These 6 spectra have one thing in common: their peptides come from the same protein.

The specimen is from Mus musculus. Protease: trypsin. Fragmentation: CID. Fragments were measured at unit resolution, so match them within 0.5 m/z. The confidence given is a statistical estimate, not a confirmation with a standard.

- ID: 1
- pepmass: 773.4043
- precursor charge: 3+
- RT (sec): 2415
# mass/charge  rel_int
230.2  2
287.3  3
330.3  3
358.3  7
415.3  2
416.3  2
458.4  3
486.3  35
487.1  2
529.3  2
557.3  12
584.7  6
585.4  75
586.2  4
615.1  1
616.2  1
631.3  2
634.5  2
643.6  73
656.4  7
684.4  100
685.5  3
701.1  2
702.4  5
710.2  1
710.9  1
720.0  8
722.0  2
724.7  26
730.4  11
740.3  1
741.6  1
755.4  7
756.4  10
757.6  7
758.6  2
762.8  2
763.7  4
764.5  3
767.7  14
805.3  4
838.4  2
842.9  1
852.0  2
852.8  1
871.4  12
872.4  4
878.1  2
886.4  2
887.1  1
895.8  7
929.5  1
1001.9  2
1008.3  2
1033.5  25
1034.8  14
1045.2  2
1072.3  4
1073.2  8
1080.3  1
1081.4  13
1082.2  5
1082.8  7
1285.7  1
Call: (+229.16)-SGSSQELDGK(+229.16)PSASPQER (99%)
Fragment matches: 643.6 = y(10)²⁺ | 724.7 = b(10)²⁺ | 1033.5 = b(8) | 767.7 = p-H2O³⁺ | 871.4 = y(8) | 756.4 = y(7)-H2O | 895.8 = b(14)²⁺ | 872.4 = y(8) M+1 | 805.3 = b(6) | 1001.9 = y(17)²⁺ | 1008.3 = b(16)²⁺ | 634.5 = y(10)-H2O²⁺ | 1285.7 = y(10)

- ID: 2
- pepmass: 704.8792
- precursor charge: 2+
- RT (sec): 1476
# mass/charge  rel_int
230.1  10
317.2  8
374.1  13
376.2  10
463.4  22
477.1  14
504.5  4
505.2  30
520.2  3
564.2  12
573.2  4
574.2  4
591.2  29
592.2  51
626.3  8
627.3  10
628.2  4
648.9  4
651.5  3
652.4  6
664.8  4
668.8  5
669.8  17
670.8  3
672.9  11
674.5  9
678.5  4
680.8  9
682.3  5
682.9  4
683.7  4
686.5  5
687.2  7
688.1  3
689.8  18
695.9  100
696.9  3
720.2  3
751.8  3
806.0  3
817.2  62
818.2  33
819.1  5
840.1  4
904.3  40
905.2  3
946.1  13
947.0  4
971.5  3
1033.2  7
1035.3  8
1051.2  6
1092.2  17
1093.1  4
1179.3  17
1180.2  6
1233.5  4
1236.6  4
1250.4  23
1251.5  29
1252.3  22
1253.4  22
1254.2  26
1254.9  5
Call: (+229.16)-SGMSPEQSK(+229.16) (99%)
Fragment matches: 695.9 = p-H2O²⁺ | 817.2 = y(5) | 592.2 = b(4) | 904.3 = y(6) | 505.2 = b(3) | 591.2 = y(3) | 463.4 = y(2) | 1092.2 = y(8) | 477.1 = a(3) | 946.1 = b(7) | 374.1 = b(2) | 564.2 = a(4) | 376.2 = y(1) | 1035.3 = y(7) | 317.2 = b(1) | 1033.2 = b(8) | 573.2 = y(3)-H2O | 947.0 = b(7) M+1 | 1093.1 = y(8) M+1 | 720.2 = y(4) | 905.2 = y(6) M+1

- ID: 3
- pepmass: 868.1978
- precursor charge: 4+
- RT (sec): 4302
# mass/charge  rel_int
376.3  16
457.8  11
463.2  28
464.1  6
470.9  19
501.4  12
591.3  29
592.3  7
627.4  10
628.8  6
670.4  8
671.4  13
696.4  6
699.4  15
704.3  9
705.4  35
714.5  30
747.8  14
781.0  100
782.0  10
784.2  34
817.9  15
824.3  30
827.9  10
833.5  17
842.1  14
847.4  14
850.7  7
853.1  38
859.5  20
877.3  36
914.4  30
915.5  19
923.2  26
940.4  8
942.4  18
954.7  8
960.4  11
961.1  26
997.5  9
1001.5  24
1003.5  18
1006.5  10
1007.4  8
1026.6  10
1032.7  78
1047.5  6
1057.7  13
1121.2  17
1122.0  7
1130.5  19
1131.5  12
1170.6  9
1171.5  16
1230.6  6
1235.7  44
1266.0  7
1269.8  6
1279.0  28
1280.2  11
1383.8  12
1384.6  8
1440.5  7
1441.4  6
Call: (+229.16)-GHTQTWPDTSSPEVMQTQVESPLLQSK(+229.16) (99%)
Fragment matches: 877.3 = b(14)²⁺ | 714.5 = b(11)²⁺ | 914.4 = y(6) | 591.3 = y(3) | 463.2 = y(2) | 1279.0 = b(21)²⁺ | 1001.5 = y(7) | 859.5 = y(13)²⁺ | 915.5 = y(6) M+1 | 470.9 = b(6)²⁺ | 1130.5 = y(8) | 942.4 = b(15)²⁺ | 1121.2 = b(18)²⁺ | 376.3 = y(1) | 1383.8 = b(23)²⁺ | 501.4 = y(7)²⁺ | 1131.5 = y(8) M+1 | 457.8 = y(6)²⁺ | 627.4 = b(9)²⁺ | 1006.5 = b(16)²⁺ | 704.3 = y(4) | 1170.6 = b(19)²⁺ | 997.5 = b(16)-H2O²⁺ | 940.4 = b(6) | 592.3 = y(3) M+1 | 1266.0 = y(21)²⁺ | 464.1 = y(2) M+1

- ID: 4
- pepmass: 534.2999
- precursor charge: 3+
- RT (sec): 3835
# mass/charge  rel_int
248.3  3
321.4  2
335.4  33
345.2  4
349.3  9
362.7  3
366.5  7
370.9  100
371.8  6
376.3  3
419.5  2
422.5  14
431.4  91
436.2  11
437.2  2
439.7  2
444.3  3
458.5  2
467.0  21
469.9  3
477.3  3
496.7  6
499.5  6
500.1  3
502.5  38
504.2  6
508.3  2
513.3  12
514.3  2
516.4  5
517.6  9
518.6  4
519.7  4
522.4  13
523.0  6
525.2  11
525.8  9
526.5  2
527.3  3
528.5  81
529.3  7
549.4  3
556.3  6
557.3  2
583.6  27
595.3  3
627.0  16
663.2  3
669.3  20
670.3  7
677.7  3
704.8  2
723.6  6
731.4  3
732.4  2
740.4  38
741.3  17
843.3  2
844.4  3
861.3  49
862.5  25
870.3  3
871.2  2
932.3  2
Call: (+229.16)-TPAGLAPTNLSSSR (99%)
Fragment matches: 370.9 = b(6)²⁺ | 431.4 = y(8)²⁺ | 528.5 = p-H2O³⁺ | 861.3 = y(8) | 740.4 = b(6) | 335.4 = b(5)²⁺ | 583.6 = b(10)²⁺ | 862.5 = y(8) M+1 | 467.0 = y(9)²⁺ | 669.3 = b(5) | 741.3 = b(6) M+1 | 627.0 = b(11)²⁺ or y(13)-H2O²⁺ | 436.2 = y(4) | 349.3 = y(3) | 556.3 = b(4) | 663.2 = y(6) | 437.2 = y(4) M+1 | 557.3 = b(4) M+1 | 932.3 = y(9)

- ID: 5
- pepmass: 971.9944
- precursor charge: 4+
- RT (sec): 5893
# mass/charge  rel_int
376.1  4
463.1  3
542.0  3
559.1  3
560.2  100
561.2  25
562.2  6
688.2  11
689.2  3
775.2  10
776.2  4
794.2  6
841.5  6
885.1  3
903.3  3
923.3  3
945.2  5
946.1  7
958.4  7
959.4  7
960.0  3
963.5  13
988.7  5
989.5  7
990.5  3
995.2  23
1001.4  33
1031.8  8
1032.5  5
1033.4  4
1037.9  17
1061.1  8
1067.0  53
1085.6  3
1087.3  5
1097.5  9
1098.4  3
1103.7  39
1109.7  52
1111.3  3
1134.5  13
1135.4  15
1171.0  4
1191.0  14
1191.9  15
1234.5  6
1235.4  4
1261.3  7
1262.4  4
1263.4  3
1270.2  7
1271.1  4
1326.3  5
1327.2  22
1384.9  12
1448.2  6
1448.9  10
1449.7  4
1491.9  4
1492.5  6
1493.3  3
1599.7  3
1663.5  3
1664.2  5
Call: (+229.16)-EMPGSNIESSPEVEERPAVLSALDQSQSQPSK(+229.16) (99%)
Fragment matches: 560.2 = y(3) | 1001.4 = b(16)²⁺ | 561.2 = y(3) M+1 | 1134.5 = b(19)²⁺ | 688.2 = y(4) | 775.2 = y(5) | 958.4 = b(7) | 1270.2 = b(22)²⁺ | 1448.2 = b(25)²⁺ | 1234.5 = b(21)²⁺ | 1087.3 = b(8) | 1491.9 = b(26)²⁺ | 776.2 = y(5) M+1 | 376.1 = y(1) | 559.1 = a(3) | 1085.6 = y(18)²⁺ | 463.1 = y(2) | 903.3 = y(6) | 689.2 = y(4) M+1

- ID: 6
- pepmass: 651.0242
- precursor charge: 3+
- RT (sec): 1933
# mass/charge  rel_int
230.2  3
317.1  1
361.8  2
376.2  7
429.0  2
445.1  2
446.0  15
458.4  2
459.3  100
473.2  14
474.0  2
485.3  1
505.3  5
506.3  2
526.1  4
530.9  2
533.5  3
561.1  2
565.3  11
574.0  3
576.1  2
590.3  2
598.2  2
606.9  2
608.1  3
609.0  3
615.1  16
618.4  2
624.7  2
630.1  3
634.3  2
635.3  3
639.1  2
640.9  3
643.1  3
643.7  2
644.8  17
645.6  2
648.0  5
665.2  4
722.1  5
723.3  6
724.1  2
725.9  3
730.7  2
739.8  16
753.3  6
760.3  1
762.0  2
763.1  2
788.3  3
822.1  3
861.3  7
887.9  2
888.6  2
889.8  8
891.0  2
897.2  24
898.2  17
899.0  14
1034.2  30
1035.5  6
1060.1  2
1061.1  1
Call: (+229.16)-SESDSSPDSK(+229.16)PK(+229.16) (99%)
Fragment matches: 459.3 = y(4)²⁺ | 1034.2 = b(8) | 644.8 = p-H2O³⁺ | 739.8 = b(10)²⁺ | 446.0 = b(2) | 473.2 = y(2) | 565.3 = y(6)²⁺ | 376.2 = y(1) | 753.3 = y(10)²⁺ | 648.0 = b(4) | 505.3 = a(3) | 609.0 = y(7)²⁺ | 822.1 = b(6) | 788.3 = b(11)²⁺ | 630.1 = b(4)-H2O | 561.1 = b(9)²⁺ | 474.0 = y(2) M+1

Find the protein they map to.
Serine/arginine repetitive matrix protein 2 (Srrm2, Q8BTI8).